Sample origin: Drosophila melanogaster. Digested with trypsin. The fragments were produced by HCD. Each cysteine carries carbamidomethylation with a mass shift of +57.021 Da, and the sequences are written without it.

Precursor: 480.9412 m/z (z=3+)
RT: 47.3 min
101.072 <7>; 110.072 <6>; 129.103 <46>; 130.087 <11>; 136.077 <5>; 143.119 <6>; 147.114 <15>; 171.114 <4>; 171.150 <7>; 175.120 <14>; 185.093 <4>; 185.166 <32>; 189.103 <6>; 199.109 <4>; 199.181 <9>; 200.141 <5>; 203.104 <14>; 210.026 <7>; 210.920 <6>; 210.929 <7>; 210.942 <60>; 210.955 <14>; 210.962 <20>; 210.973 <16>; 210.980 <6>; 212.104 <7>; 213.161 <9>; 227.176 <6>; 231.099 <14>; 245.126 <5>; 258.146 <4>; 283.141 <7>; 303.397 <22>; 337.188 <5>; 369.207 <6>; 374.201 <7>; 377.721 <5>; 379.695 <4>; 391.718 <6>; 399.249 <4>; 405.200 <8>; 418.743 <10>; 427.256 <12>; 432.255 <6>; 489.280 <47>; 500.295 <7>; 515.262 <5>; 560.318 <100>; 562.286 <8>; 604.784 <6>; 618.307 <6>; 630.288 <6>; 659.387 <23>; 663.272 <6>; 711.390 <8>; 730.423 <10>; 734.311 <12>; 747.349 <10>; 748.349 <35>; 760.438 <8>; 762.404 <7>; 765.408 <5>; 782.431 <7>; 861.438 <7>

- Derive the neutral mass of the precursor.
  Taking the proton mass 1.00728 off the m/z and then multiplying by 3 gives 1439.802 Da.

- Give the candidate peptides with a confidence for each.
  RNKTPNAVAGAVSR - 99%

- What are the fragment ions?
  175.120 (y1+), 245.126 (y2-NH3+), 258.146 (AVS internal), 283.141 (PNA internal), 391.718 (b7++), 399.249 (b3+), 432.255 (y4+), 489.280 (y5+), 500.295 (b4+), 560.318 (y6+), 659.387 (y7+), 711.390 (b6+), 730.423 (y8+), 765.408 (b7-NH3+), 782.431 (b7+)

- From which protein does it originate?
  Putative ATP synthase subunit f, mitochondrial (ATPsynF, Q9W141), residues 46 to 59 (not unique: other genes encoding it, 1).

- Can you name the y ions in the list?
  y1, y4, y5, y6, y7 and y8.

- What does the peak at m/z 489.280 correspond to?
  m/z 489.280 = y5+; the last 5 residues (GAVSR), charge 1+.

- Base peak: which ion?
  m/z 560.318 is due to y6+, that is, the last 6 residues (AGAVSR), charge 1+.